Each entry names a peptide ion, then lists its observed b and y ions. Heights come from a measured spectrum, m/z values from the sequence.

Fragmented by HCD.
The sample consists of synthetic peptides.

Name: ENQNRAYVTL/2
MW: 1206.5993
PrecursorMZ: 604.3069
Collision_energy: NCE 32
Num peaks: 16
132.102 260 y1
233.150 999 y2
244.093 50 b2
332.218 30 y3
357.170 70 b6++
438.702 130 b7++
488.236 30 b8++
538.760 50 b9++
642.295 80 b5
713.333 240 b6
722.420 40 y6
836.462 80 y7
876.396 709 b7
964.521 110 y8
975.464 869 b8
1076.512 120 b9

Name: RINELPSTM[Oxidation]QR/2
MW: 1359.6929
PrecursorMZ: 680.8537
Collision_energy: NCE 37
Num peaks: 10
175.119 838 y1
270.192 64 b2
303.178 226 y2
384.235 97 b3
513.278 806 b4
626.362 999 b5
735.345 161 y6
810.447 290 b7
848.429 64 y7
911.495 290 b8

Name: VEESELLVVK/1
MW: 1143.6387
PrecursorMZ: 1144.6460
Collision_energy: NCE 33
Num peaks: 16
147.113 140 y1
229.118 260 b2
246.181 230 y2
345.250 300 y3
358.161 270 b3
445.193 160 b4
458.334 410 y4
571.418 250 y5
574.235 549 b5
687.320 999 b6
700.460 50 y6
787.492 90 y7
800.404 809 b7
899.472 310 b8
916.535 60 y8
998.540 60 b9

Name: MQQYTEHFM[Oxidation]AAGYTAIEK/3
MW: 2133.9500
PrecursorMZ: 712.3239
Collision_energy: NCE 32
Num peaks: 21
147.113 290 y1
260.106 999 b2
276.155 450 y2
388.165 220 b3
389.239 210 y3
460.277 240 y4
561.324 130 y5
642.263 110 b10++
677.827 380 y12++
724.388 50 y6
781.409 380 y7
792.872 270 y14++
852.446 270 y8
874.403 519 y15++
923.483 230 y9
930.408 589 b16++
938.433 410 y16++
994.930 130 b17++
1002.462 50 y17++
1070.519 100 y10
1217.587 160 y11

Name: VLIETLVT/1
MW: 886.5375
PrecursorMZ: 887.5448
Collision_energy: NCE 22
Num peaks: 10
213.160 20 b2
219.134 10 y2
326.244 40 b3
433.266 40 y4
455.286 90 b4
556.334 380 b5
562.308 50 y5
669.418 999 b6
675.392 30 y6
768.487 869 b7

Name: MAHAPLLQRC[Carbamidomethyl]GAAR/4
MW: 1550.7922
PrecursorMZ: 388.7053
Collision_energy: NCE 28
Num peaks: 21
175.119 70 y1
206.094 10 b4++
246.156 30 y2
254.620 40 b5++
311.163 30 b6++
317.193 10 y3
340.144 130 b3
345.677 80 y6++
374.215 30 y4
381.213 50 y10+++
409.706 779 y7++
411.181 180 b4
450.579 50 y12+++
466.248 999 y8++
474.258 80 y13+++
508.234 90 b5
522.790 190 y9++
534.245 50 y5
571.317 300 y10++
606.835 230 y11++
621.318 130 b6

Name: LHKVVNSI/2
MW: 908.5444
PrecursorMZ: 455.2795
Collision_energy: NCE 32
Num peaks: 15
110.071 230 imm H
132.102 480 y1
219.134 689 y2
251.150 999 b2
346.216 30 b6++
379.245 220 b3
389.732 360 b7++
398.737 709 y7++
478.314 470 b4
531.314 50 y5
577.382 370 b5
659.409 470 y6
691.425 150 b6
778.457 160 b7
796.468 240 y7